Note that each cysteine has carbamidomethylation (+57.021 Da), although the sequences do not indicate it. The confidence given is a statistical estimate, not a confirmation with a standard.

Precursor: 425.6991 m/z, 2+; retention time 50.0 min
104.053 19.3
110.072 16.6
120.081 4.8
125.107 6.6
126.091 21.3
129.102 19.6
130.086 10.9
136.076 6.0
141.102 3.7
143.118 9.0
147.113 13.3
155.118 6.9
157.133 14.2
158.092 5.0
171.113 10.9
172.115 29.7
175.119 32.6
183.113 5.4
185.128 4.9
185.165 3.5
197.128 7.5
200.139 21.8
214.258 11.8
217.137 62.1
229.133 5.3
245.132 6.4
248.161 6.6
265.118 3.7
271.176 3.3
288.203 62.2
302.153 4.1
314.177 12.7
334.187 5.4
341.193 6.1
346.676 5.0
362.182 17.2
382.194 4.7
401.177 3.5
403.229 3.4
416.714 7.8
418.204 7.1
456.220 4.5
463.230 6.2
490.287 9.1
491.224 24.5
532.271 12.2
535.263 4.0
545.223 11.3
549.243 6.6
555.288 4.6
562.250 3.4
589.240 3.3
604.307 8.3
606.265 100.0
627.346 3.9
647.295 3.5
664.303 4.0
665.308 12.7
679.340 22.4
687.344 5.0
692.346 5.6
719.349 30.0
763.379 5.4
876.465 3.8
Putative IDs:
* MLGMQDR	0.99
PTMs: none; Molecular formula: C33H59N11O11S2; Share of listed intensity explained: 35%; Cleavages seen: 5 of 6; Residues the ladder does not order: Q5-D6
Assignments: y1 (175.119); y3 (418.204); y4 (549.243); y5 (606.265); y6 (719.349); b2 (245.132); b3 (302.153); y1-NH3 (158.092); y3-NH3 (401.177); y5-NH3 (589.240); a2 (217.137); Imm-M (104.053)

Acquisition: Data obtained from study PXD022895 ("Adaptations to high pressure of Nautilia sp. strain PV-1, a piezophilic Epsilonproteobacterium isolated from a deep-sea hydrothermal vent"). The sample under study is from Nautilia sp. PV-1. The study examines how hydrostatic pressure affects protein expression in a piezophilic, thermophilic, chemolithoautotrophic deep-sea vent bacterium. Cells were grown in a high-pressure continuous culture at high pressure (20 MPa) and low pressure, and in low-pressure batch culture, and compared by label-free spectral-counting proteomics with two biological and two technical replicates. Proteins were subjected to digestion with trypsin. These spectra were measured on Q Exactive HF.